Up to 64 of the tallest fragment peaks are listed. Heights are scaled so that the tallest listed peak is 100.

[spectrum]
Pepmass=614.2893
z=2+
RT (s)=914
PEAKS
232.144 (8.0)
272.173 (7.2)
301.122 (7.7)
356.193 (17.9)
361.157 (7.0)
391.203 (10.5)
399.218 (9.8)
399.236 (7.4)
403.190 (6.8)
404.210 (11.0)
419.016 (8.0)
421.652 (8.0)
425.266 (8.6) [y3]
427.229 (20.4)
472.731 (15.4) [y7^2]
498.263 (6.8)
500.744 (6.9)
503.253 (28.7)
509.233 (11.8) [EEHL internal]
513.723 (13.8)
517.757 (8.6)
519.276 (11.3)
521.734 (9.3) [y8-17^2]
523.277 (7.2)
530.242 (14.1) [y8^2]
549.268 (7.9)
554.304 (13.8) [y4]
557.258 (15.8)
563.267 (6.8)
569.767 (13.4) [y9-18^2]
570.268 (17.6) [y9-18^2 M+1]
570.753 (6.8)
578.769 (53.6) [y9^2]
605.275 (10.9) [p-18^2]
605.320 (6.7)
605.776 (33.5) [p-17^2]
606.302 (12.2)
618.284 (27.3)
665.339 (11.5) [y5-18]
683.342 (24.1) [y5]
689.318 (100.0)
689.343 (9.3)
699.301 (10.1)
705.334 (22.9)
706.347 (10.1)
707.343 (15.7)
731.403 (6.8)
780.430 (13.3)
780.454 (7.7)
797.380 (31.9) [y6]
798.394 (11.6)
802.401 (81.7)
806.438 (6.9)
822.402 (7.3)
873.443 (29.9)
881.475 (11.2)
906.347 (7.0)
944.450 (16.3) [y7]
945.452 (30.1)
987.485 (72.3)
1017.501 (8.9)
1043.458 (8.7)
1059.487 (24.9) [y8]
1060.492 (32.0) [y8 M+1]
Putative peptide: APDFNEEHLR (0.99)
Chemical formula: C53H78N16O18
Theoretical neutral mass: 1226.5680 Da
Mass error: -3.2 ppm
Bond coverage: 7 of 9
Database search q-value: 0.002
From protein: Dedicator of cytokinesis protein 8 (DOCK8, Q8NF50)
Position in protein: 1562-1571
Taxon: Homo sapiens

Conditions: The sample under study is from Homo sapiens. Conditions of this sample: strain: NCI-H295R; treatment: control IgG pull-down; extract: immunoprecipitation. Cleavage enzyme: trypsin. Analysis was carried out on Bruker Daltonics timsTOF series.